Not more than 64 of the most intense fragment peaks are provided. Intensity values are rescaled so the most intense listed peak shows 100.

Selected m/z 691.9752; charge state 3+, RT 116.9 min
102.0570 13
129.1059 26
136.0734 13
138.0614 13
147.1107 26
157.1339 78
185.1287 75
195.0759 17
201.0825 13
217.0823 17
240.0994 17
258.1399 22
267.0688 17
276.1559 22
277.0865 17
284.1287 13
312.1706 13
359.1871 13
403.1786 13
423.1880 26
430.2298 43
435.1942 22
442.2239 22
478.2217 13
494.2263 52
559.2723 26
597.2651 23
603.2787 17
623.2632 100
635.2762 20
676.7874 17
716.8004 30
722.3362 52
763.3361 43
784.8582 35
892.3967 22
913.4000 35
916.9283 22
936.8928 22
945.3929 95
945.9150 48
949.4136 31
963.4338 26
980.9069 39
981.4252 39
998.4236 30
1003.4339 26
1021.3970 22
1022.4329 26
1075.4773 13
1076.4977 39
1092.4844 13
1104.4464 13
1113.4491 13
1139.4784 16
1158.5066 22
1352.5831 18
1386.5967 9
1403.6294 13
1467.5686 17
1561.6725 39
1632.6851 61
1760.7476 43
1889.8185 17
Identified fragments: 136.07 -> imm Y | 147.11 -> y1 | 157.13 -> a2 | 185.13 -> b2 | 258.14 -> y2-H2O | 276.16 -> y2 | 277.09 -> internal EM[Oxidation] | 423.19 -> y3 | 430.23 -> y4-CH4SO | 435.19 -> y7 2+ | 442.22 -> b4 | 494.23 -> y4 | 559.27 -> y5-CH4SO | 603.28 -> b10 2+ | 623.26 -> y5 | 676.79 -> b11 2+ | 716.80 -> y11 2+ | 722.34 -> y6 | 913.40 -> y15-CH4SO 2+ | 936.89 -> y15-NH3 2+ | 945.39 -> y15 2+ | 980.91 -> y16 2+ | 998.42 -> y8 | 1076.50 -> b9 | 1113.45 -> y9 | 1352.58 -> b11 | 1561.67 -> y12 | 1632.69 -> y13 | 1760.75 -> y14 | 1889.82 -> y15
Candidates:
#1 LAEQAERYDEM[Oxidation]VEAM[Oxidation]EK: very high, 99%
Mods: oxidation on M11 and oxidation on M15; Molecular formula: C85H136N22O34S2; Mass error: +0.3 ppm; Matched intensity: 61%; Bond coverage: 15 of 16

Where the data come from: Sample conditions: organism: Physcomitrella patens. The peptides result from digestion with trypsin. The instrument in this experiment was TripleTOF 5600.